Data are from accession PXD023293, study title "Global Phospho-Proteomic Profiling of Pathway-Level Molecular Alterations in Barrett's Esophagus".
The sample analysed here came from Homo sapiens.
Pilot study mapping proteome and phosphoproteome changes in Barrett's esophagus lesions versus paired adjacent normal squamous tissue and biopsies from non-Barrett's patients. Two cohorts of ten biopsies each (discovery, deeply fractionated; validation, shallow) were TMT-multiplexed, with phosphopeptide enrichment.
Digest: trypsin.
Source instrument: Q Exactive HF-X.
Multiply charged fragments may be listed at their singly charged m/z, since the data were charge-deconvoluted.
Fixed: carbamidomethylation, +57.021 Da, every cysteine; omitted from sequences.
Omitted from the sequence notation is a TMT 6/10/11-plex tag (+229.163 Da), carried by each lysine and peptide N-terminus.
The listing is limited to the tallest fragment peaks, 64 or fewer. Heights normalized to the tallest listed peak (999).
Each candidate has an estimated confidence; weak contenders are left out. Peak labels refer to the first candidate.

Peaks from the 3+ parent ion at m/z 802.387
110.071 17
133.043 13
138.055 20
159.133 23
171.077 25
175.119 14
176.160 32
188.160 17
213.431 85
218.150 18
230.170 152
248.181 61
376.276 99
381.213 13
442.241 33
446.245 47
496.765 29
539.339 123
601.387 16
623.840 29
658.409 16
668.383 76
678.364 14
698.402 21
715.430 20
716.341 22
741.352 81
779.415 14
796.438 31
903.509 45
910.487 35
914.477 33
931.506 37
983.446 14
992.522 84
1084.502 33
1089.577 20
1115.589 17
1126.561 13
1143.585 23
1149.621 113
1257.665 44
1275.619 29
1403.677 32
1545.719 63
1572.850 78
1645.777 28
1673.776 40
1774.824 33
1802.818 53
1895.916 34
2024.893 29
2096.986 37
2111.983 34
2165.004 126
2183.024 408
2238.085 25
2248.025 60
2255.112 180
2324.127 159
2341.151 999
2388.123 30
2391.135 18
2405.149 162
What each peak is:
precursor	2405.149
cleaved tag	230.170
y2	539.339
y1	376.276
y3	668.383
b11-CH4SO	1545.719
b13-CH4SO	1802.818
b2	446.245
a6	903.509
b12-CH4SO	1673.776
b6	931.506
y5	910.487
y13-CH4SO	1895.916
b6-NH3	914.477
y4	796.438
b8-CH4SO	1143.585
b4-NH3	698.402
b4	715.430
y4-NH3	779.415
imm. C(cam)	133.043
Top candidate: SELRSEM[+15.9949]ECQNQEYK (confidence 90%)
Mods: oxidation on M7 | Calculated monoisotopic mass: 2404.1405 Da | Explained intensity: 26% | Bonds covered: 8 of 14 | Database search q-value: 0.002 | Protein's organism: Homo sapiens | Observed mass: 2404.139 Da | Peptide ends: one end was not made by the enzyme | Residues whose order the peaks leave open: S1-E2, L3-R4, S5-E6, M7-Q10